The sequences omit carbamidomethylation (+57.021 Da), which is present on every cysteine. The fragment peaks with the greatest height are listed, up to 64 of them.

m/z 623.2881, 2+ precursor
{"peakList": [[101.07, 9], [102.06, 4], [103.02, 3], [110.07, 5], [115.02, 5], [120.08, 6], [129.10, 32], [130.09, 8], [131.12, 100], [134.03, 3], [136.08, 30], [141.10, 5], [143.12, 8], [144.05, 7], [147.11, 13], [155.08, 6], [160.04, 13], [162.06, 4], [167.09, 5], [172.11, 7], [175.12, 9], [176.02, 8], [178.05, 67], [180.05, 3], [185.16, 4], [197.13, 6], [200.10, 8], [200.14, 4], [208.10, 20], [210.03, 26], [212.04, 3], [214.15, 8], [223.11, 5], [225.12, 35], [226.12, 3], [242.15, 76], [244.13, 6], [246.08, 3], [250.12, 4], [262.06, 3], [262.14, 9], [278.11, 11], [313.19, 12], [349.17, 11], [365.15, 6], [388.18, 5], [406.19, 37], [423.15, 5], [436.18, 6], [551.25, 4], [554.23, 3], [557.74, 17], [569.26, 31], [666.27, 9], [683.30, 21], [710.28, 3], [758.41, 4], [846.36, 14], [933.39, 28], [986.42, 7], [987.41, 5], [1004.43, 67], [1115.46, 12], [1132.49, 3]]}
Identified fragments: 147.11 [y1 +K], 262.14 [y2 +D], 349.17 [y3 +S], 406.19 [y4 +G], 569.26 [y5 +Y], 683.30 [y6 +N], 846.36 [y7 +Y], 933.39 [y8 +S], 1004.43 [y9 +A], 1132.49 [y10 +Q], 242.15 [b2 +LQ], 313.19 [b3 +A], 129.10 [y1-18], 130.09 [y1-17], 244.13 [y2-18], 388.18 [y4-18], 551.25 [y5-18], 666.27 [y6-17], 986.42 [y9-18], 987.41 [y9-17], 1115.46 [y10-17], 557.74 [y10-18^2], 225.12 [b2-17], 214.15 [a2], 172.11 [int(QA-28)], 200.10 [int(QA)], 250.12 [int(YN-28)], 278.11 [int(YN)], 365.15 [int(SYN)], 423.15 [int(YGSD)], 436.18 [int(ASYN)], 101.07 [immonium Q], 136.08 [immonium Y]
Peptide call: LQASYNYGSDK
Confidence: 99%
Mods: none | Chemical formula: C54H80N14O20 | Calculated mass: 1244.5673 Da | Precursor mass error: -4.6 ppm | Share of listed intensity explained: 61% | Cleavages seen: 10 of 10 | Neutral mass: 1244.562 Da | Order taken from the database: none

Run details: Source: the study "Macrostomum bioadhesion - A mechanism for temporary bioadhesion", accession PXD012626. Sample organism: Macrostomum lignano. Enzyme used for proteolysis: trypsin. MS instrument: Q Exactive | fragmentation: HCD.